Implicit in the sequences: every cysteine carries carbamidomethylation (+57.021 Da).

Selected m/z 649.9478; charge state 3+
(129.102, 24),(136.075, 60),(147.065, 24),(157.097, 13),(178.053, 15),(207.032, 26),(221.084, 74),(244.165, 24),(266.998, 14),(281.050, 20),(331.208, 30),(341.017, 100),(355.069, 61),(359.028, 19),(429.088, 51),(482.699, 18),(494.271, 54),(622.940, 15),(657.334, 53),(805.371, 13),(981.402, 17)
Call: GVSHEDANGNYM(+15.99)YYGVR
Estimated probability: 90%
Chemical formula: C83H118N24O29S
Calculated mass: 1946.8217 Da
Intensity explained: 35%
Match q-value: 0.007
Assignments:
129.10	a2
136.08	imm(Y)
157.10	b2
331.21	y3
494.27	y4
657.33	y5
981.40	b10

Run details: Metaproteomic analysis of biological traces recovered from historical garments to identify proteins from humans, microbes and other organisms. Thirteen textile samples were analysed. Sample details: material: biological traces on historical clothing; extract: SDS-PAGE single band, trypsin digest. Enzymatic digestion was performed using trypsin. Acquired on Orbitrap Astral.